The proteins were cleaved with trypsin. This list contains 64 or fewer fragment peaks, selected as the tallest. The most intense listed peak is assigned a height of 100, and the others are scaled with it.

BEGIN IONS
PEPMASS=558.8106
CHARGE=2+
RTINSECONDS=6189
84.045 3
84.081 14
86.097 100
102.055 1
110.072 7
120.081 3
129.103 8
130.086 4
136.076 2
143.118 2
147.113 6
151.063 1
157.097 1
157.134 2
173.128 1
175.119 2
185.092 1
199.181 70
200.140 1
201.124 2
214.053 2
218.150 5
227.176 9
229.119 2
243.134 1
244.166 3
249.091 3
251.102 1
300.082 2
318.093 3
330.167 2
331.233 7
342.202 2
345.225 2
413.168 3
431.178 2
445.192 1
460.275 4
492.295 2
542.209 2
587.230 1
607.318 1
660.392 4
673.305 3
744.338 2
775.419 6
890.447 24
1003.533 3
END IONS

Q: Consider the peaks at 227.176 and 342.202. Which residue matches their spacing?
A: The residue matching the gap of 115.026 is aspartate (D), residue mass 115.027.

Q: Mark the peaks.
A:
y1 +K: 147.113
y2 +A: 218.150
y3 +L: 331.233
y4 +E: 460.275
y6 +SL: 660.392
y7 +D: 775.419
y8 +D: 890.447
y9 +I: 1003.533
b2 +II: 227.176
b3 +D: 342.202
y1-H2O: 129.103
y1-NH3: 130.086
y2-H2O: 200.140
y2-NH3: 201.124
a2: 199.181
internal ID: 229.119
internal LE: 243.134
internal DDS-H2O: 300.082
internal DDS: 318.093
internal SLE: 330.167
internal IDDS: 431.178
internal DSLE: 445.192
imm(E-H2O): 84.045
imm(K-NH3): 84.081
imm(L/I): 86.097
imm(E): 102.055

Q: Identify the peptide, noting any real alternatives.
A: IIDDSLELAK, confident, 99%

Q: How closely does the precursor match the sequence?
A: Theory gives m/z 558.8110; the error is then -0.7 ppm.

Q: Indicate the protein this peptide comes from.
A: L-glutamate gamma-semialdehyde dehydrogenase (F7218_02085, A0A7K1NZN3, Helicobacter pylori), residues 4 to 13 (other genes whose proteins hold it: 32).

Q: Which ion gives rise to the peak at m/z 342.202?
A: The peak at m/z 342.202 comes from b3, that is, the first 3 residues (IID), charge 1+.

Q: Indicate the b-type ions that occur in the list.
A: b2 and b3.